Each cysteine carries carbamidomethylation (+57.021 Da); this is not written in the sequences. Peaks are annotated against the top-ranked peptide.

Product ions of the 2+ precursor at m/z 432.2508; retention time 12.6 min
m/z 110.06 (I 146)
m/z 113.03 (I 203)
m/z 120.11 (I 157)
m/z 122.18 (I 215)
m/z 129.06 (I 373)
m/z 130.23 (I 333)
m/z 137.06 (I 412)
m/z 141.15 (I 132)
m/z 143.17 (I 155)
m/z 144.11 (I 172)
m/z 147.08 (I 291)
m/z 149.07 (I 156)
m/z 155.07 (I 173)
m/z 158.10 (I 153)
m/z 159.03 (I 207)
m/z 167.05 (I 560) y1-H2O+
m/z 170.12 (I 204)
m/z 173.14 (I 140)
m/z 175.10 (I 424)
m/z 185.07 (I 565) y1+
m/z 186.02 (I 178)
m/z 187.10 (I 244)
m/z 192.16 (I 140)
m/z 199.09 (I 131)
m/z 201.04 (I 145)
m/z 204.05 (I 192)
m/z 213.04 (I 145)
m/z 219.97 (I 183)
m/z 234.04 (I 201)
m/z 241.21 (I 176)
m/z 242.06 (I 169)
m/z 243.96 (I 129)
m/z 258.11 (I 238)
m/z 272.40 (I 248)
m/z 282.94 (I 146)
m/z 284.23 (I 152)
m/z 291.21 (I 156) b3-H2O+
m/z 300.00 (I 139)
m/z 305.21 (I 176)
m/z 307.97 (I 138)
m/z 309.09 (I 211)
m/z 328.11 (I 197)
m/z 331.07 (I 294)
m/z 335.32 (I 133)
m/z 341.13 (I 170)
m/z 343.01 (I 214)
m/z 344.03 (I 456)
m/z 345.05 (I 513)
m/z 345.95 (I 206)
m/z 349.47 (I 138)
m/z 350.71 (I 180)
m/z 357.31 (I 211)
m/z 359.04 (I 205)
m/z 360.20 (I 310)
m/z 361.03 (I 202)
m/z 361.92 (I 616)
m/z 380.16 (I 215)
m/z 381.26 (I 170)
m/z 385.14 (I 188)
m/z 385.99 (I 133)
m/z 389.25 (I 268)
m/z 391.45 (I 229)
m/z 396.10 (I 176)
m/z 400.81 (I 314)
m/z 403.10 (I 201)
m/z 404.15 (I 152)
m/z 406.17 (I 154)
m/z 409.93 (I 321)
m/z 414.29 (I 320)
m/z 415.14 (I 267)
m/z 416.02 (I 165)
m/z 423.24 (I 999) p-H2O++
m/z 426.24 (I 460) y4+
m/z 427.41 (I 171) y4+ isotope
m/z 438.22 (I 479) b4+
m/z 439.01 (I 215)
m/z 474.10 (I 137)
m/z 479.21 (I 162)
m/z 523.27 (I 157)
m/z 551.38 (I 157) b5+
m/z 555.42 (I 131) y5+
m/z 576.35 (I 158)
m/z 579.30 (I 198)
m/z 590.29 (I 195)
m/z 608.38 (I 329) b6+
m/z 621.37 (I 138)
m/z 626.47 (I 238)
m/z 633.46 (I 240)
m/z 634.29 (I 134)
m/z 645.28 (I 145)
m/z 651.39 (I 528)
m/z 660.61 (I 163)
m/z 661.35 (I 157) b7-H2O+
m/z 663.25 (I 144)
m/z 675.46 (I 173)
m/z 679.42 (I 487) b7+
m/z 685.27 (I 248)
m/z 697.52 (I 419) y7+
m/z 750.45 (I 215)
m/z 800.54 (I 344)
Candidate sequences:
#1 R(+10.01)AAELGAR(+10.01) (confidence 99%)
Formula: C22[13C]12H62N6[15N]8O11
Monoisotopic mass: 862.4888 Da
Mass error: -2.0 ppm
Intensity explained: 21%
Source protein: Glutathione reductase, mitochondrial (GSR, P00390)
Taxon: Homo sapiens
Residues whose order the peaks leave open: none

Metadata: Derived from Homo sapiens. Experimental condition: strain: HEK293 Flp-In T-REx; material: whole cell lysate; medium: SILAC DMEM high glucose with 10% dialyzed FBS; time: 72 h after siRNA transfection; silac mix: TRABD siRNA versus non-targeting siRNA. The enzyme used for digestion was trypsin. Acquisition details: instrument Orbitrap Ascend, fragmentation HCD. Fragment masses are of low resolution, good to about 0.5 m/z.